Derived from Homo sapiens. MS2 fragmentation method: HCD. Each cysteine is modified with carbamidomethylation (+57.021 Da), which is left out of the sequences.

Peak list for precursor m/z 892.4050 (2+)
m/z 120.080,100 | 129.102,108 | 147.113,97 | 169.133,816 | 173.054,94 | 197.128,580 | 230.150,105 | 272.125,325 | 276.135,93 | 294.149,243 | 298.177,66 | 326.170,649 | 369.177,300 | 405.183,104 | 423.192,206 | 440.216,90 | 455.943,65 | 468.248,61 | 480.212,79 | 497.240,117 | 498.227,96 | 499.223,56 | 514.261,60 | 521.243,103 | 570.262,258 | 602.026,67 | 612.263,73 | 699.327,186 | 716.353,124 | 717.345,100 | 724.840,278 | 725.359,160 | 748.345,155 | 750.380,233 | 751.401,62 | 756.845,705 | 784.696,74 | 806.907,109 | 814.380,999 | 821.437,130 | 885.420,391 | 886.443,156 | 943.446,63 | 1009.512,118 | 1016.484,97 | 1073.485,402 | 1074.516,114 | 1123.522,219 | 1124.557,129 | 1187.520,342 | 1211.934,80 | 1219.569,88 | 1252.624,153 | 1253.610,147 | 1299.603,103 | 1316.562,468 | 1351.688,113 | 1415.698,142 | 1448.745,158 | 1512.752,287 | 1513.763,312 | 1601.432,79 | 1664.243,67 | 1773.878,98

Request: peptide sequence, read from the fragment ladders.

With a charge of 2+, the precursor at m/z 892.4050 amounts to 1782.795 Da as a neutral molecule.

y ladder, read from the C-terminal end, beginning with water plus a proton (19.018):
y1 147.113: +128.095 = K
y2 294.149: +147.036 = M(+15.99)
y3 423.192: +129.043 = E
y4 570.262: +147.070 = F
y6 814.380: +244.118 = maybe F + P, or L/I + M; order not shown
y7 885.420: +71.040 = A
y9 1073.485: +188.065 = maybe G + M, or S + T; order not shown
y10 1187.520: +114.035 = N
y11 1316.562: +129.042 = E
Remainder from the last y ion to MH+: 467.24 = a stretch that the mass alone does not identify

b series, N-terminal end first, starting from the mass of a proton (1.007):
b2 173.054: +172.047 = maybe D + G; order not shown
b3 272.125: +99.071 = V
b4 369.177: +97.052 = P
b5 468.248: +99.071 = V

These steps get as far as [172.047 Da]VPVEN[188.065 Da]A[244.118 Da]FEM(ox)K, leaving the gaps open.

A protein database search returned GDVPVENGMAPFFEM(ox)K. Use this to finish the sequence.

172.047: GD, 172.048 by calculation
188.065: GM, 188.062 by calculation
244.118: PF, 244.121 by calculation
Whole peptide: calculated 1782.796 Da, measured 1782.795.

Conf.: 99%
What each peak is:
120.080,imm. F
129.102,y1-H2O
147.113,y1
169.133,int(VP-CO)
173.054,b2
197.128,int(VP)
230.150,y2-CH4SO
272.125,b3
294.149,y2
326.170,int(PVE)
369.177,b4
405.183,y3-H2O
423.192,y3
440.216,int(PVEN)
468.248,b5
521.243,int(PFFE)
570.262,y4
699.327,y5-H2O
748.345,y13-NH3^2+
750.380,y6-CH4SO
756.845,y13^2+
814.380,y6
885.420,y7
1073.485,y9
1123.522,y10-CH4SO
1187.520,y10
1316.562,y11